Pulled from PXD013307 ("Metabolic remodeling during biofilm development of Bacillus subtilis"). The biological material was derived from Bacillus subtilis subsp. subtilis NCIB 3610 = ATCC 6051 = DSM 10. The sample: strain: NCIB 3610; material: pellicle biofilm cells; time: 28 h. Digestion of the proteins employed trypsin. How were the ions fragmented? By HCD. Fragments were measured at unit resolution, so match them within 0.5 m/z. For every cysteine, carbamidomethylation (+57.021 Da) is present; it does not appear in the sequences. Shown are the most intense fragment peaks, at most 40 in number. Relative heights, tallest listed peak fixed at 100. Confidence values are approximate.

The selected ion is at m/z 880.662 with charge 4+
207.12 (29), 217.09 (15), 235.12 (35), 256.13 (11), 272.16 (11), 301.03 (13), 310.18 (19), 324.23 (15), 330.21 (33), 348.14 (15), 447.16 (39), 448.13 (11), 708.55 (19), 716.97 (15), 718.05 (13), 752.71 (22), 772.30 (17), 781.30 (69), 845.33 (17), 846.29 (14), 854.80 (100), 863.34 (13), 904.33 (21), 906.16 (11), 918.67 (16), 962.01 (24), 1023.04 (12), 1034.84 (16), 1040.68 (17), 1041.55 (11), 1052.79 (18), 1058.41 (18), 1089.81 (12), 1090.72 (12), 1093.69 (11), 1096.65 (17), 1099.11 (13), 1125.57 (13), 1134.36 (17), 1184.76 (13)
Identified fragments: 207.12 [a2], 217.09 [b2-H2O], 235.12 [b2], 310.18 [y2], 330.21 [b3-H2O], 348.14 [b3], 447.16 [y3], 448.13 [y3 isotope], 716.97 [y11^2+], 781.30 [y13^2+], 845.33 [y6], 854.80 [y14^2+], 904.33 [y15^2+], 1040.68 [y18^2+], 1058.41 [y27^3+]
Peptide matches:
1) FSIAYWHTFTADGTDVFGAATMQRPWDHYK (0.90)
Mods: none; Calculated mass: 3518.6142 Da; Matched intensity: 56%; Backbone bonds with an ion: 10 of 29; Species: Bacillus subtilis; Order not fixed by the main ion series: F1-S2, A4-D12, G13-D15, G18-A19, A20-R24, P25-D27, Y29-K30